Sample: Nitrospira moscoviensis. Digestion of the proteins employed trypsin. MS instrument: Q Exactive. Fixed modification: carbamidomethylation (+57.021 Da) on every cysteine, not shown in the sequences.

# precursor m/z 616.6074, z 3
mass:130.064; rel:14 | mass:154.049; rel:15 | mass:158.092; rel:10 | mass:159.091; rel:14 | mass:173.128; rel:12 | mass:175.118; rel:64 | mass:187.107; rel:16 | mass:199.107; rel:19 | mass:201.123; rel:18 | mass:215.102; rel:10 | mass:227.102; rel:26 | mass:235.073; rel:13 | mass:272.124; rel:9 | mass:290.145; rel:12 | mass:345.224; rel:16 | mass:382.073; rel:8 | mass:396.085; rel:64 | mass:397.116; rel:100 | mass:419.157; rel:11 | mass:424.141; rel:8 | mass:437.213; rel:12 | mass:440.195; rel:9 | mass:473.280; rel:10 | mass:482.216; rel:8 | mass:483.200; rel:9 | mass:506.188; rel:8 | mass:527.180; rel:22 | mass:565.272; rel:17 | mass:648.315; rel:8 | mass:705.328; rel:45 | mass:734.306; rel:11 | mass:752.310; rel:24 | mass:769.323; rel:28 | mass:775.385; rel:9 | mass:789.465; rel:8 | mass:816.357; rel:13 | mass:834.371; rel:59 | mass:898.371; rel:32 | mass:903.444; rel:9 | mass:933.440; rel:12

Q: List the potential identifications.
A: SM[Oxidation]TTSLDVVEGM[Oxidation]QFDR - 0.99

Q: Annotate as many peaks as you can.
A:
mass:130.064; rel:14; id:none | mass:154.049; rel:15; id:none | mass:158.092; rel:10; id:y1-NH3 | mass:159.091; rel:14; id:none | mass:173.128; rel:12; id:none | mass:175.118; rel:64; id:y1 | mass:187.107; rel:16; id:none | mass:199.107; rel:19; id:none | mass:201.123; rel:18; id:none | mass:215.102; rel:10; id:none | mass:227.102; rel:26; id:none | mass:235.073; rel:13; id:b2 | mass:272.124; rel:9; id:b3-CH4SO | mass:290.145; rel:12; id:y2 | mass:345.224; rel:16; id:none | mass:382.073; rel:8; id:none | mass:396.085; rel:64; id:none | mass:397.116; rel:100; id:none | mass:419.157; rel:11; id:b4-H2O | mass:424.141; rel:8; id:none | mass:437.213; rel:12; id:y3 | mass:440.195; rel:9; id:none | mass:473.280; rel:10; id:none | mass:482.216; rel:8; id:none | mass:483.200; rel:9; id:none | mass:506.188; rel:8; id:b5-H2O | mass:527.180; rel:22; id:none | mass:565.272; rel:17; id:y4 | mass:648.315; rel:8; id:none | mass:705.328; rel:45; id:y6-CH4SO | mass:734.306; rel:11; id:b7-H2O | mass:752.310; rel:24; id:b7 | mass:769.323; rel:28; id:y6 | mass:775.385; rel:9; id:none | mass:789.465; rel:8; id:none | mass:816.357; rel:13; id:none | mass:834.371; rel:59; id:y7-CH4SO | mass:898.371; rel:32; id:y7 | mass:903.444; rel:9; id:none | mass:933.440; rel:12; id:y8-CH4SO